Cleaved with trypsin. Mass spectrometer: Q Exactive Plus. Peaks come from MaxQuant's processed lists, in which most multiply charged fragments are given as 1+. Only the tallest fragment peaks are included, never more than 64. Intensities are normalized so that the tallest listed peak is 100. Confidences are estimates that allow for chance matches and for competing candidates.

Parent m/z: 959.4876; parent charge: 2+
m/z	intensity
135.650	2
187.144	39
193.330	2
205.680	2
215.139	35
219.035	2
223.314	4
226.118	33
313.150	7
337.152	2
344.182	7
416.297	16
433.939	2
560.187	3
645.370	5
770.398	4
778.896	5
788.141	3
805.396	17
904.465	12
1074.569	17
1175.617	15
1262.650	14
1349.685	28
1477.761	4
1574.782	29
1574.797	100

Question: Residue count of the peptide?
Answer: The peptide is 17 residues long.

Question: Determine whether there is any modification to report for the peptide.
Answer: Yes, the peptide carries carbamidomethylation on C12.

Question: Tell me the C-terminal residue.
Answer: That is lysine (K).

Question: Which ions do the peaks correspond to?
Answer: y(3)+ = 416.297; y(5)+ = 645.370; y(6)+ = 805.396; y(7)+ = 904.465; y(9)+ = 1074.569; y(10)+ = 1175.617; y(11)+ = 1262.650; y(12)+ = 1349.685; y(14)+ = 1574.797; b(2)+ = 215.139; b(3)+ = 344.182; y(14)-H2O++ = 778.896; a(2)+ = 187.144; internal PQ = 226.118; internal PQS = 313.150

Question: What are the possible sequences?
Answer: TLEPQSSTGIVC(cam)NDLRK
Confidence in the match: 99%

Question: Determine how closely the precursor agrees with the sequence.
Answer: Error -1.0 ppm vs. calculated m/z 959.4886.

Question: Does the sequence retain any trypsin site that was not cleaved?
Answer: 1 missed: after R16.

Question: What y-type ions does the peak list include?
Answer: y3, y5, y6, y7, y9, y10, y11, y12 and y14.

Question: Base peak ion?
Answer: Ion y(14)+ is the peak at m/z 1574.797: the last 14 residues (PQSSTGIVCNDLRK), charge 1+.